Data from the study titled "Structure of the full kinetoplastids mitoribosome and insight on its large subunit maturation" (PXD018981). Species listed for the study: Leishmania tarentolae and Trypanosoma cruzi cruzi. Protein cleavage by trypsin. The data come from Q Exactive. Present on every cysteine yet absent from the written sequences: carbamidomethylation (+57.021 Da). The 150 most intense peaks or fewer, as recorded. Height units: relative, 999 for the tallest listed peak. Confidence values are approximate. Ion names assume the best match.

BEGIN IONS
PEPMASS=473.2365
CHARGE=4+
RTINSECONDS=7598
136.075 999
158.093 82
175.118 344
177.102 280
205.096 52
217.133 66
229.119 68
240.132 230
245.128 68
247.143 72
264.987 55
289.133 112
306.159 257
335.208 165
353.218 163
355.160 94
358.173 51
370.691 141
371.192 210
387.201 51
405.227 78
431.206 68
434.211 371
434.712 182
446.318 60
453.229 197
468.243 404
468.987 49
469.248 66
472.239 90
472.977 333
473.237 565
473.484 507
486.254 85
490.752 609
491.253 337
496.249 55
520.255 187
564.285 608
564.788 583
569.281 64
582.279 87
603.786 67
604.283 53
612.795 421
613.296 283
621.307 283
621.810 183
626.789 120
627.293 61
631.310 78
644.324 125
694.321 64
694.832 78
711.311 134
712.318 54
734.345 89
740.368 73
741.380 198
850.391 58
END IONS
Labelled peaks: 175.118 y(1), 306.159 y(2), 453.229 y(3), 711.311 y(5), 434.211 y(6)++, 490.752 y(7)++, 564.285 y(8)++, 621.307 y(9)++, 486.254 b(4), 158.093 y(1)-NH3, 289.133 y(2)-NH3, 850.391 y(6)-NH3, 612.795 y(9)-NH3++, 694.321 y(10)-NH3++, 240.132 b(2)-H2O, 353.218 b(3)-H2O, 468.243 b(4)-H2O, 631.310 b(5)-H2O, 473.237 precursor++++, 229.119 LD internal, 136.075 imm(Y), 434.712 y(6)++ M+1, 469.248 b(4)-H2O M+1, 473.484 precursor++++ M+1, 491.253 y(7)++ M+1, 564.788 y(8)++ M+1, 613.296 y(9)-NH3++ M+1, 621.810 y(9)++ M+1, 712.318 y(5) M+1
Leading candidate: EKLDYNFIREEFMR
Assignment confidence: 99%
Mods: none
Elemental formula: C85H128N22O25S
Monoisotopic mass: 1888.9142 Da
Error: +1.4 ppm
Bonds covered: 9 of 13
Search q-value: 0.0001
Precursor neutral mass: 1888.917 Da
Residues whose order the peaks leave open: E1-D4